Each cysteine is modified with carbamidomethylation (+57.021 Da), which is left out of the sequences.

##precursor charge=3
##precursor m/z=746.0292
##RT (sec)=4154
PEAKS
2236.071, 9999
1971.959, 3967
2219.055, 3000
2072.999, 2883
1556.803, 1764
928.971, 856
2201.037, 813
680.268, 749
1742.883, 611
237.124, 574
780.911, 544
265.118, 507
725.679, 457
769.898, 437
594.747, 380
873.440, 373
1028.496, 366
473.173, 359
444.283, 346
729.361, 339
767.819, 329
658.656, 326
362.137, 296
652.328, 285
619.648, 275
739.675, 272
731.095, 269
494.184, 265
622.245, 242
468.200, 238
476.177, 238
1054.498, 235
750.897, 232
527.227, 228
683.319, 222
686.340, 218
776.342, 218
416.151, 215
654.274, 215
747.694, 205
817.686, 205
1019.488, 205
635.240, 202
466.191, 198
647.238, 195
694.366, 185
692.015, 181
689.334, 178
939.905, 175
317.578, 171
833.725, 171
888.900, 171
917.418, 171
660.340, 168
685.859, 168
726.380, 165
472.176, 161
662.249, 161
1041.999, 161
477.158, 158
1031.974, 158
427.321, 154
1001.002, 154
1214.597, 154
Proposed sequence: YTDNWGINSHTFNIETPVK
Certainty: 90%
Mods: none; Theoretical neutral mass: 2235.0596 Da; Precursor mass error: +2.7 ppm; Intensity explained: 65%; Bond coverage: 7 of 18; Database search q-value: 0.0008; Protein: DUF3570 domain-containing protein (SAMN05444388_12510, A0A1M5W928); Protein positions: 279-297; Organism: Flavobacterium johnsoniae
Assignments: 237.12 -> a2+; 265.12 -> b2+; 362.14 -> b3-H2O+; 444.28 -> y4+; 466.19 -> a4+; 476.18 -> b4-H2O+; 477.16 -> b4-NH3+; 494.18 -> b4+; 594.75 -> b10++; 619.65 -> y16+++; 662.25 -> b5-H2O+; 680.27 -> b5+; 769.90 -> y14-H2O++; 928.97 -> y16++; 1028.50 -> y18-NH3++; 1556.80 -> y14+; 1742.88 -> y15+; 1971.96 -> y17+; 2073.00 -> y18+; 2236.07 -> parent+

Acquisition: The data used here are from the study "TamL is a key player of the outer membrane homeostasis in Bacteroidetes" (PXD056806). Taxon: Flavobacterium johnsoniae. Conditions of this sample: medium: CYE medium. Enzyme used for proteolysis: trypsin. The instrument used was timsTOF Pro.